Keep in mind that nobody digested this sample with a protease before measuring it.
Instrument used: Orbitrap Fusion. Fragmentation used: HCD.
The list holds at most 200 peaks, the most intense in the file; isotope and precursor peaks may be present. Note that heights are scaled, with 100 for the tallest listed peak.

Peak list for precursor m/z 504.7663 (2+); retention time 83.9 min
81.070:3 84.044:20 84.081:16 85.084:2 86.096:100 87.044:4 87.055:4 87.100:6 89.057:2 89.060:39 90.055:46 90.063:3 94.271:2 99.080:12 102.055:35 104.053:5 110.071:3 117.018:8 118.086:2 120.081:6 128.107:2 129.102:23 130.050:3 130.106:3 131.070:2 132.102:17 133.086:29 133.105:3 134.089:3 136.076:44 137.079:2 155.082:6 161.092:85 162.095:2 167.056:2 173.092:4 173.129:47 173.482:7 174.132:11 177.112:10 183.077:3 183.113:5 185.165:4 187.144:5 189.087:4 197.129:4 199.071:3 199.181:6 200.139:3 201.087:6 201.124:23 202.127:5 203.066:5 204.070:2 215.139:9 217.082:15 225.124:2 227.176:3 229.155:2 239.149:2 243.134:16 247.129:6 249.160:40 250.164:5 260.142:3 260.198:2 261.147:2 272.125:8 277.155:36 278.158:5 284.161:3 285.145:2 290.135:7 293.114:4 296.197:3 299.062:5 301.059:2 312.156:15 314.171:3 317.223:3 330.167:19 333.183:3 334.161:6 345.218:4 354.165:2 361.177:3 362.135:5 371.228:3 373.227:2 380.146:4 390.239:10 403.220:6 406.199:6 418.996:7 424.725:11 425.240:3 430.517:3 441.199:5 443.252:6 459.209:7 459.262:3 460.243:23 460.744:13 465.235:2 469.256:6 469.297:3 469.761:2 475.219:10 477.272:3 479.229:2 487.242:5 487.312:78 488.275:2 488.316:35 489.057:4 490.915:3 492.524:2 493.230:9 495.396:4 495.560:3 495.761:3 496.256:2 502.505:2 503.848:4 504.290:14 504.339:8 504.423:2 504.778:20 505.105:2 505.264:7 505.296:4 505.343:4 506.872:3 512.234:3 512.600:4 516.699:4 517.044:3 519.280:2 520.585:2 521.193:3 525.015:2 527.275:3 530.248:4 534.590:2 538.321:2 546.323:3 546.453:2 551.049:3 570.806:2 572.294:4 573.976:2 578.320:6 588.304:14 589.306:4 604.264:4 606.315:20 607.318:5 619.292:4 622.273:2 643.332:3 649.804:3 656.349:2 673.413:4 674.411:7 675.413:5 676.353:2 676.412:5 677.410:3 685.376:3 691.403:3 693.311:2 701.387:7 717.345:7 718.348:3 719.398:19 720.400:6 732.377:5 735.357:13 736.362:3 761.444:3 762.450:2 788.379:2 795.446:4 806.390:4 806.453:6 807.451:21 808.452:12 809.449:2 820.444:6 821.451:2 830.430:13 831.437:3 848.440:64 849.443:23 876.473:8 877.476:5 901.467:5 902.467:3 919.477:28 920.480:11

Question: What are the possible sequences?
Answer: YLISELEAA
Reliability: 99%

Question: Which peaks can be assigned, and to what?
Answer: y1 (90.055), y2 (161.092), y3 (290.135), y4 (403.220), y6 (619.292), y7 (732.377), b2 (277.155), b3 (390.239), b4 (477.272), b5 (606.315), b6 (719.398), b7 (848.440), b8 (919.477), y3-H2O (272.125), b4-H2O (459.262), b5-H2O (588.304), b6-H2O (701.387), b7-H2O (830.430), b8-H2O (901.467), a2 (249.160), a5 (578.320), a6 (691.403), a7 (820.444), parent-H2O^2 (495.761), parent-NH3^2 (496.256), int. EA-CO (173.092), int. IS-CO (173.129), int. EA-H2O (183.077), int. IS-H2O (183.113), int. SE-CO (189.087), int. SE-H2O (199.071), int. LI-CO (199.181), int. EA (201.087), int. IS (201.124), int. EL-CO (215.139), int. SE (217.082), int. EL-H2O (225.124), int. LI (227.176), int. EL (243.134), int. ISE-H2O (312.156), int. LEA (314.171), int. ISE (330.167), int. LISE (443.252), int. SELE (459.209), imm(E-H2O) (84.044), imm(L/I) (86.096), imm(E) (102.055), imm(Y) (136.076), imm(L/I) M+1 (87.100), imm(Y) M+1 (137.079), y2 M+1 (162.095), int. IS-CO M+1 (174.132), int. IS M+1 (202.127), a2 M+1 (250.164), b2 M+1 (278.158), b5-H2O M+1 (589.306), b5 M+1 (607.318), b6 M+1 (720.400), a7 M+1 (821.451), b7-H2O M+1 (831.437), b7 M+1 (849.443), b8-H2O M+1 (902.467), b8 M+1 (920.480)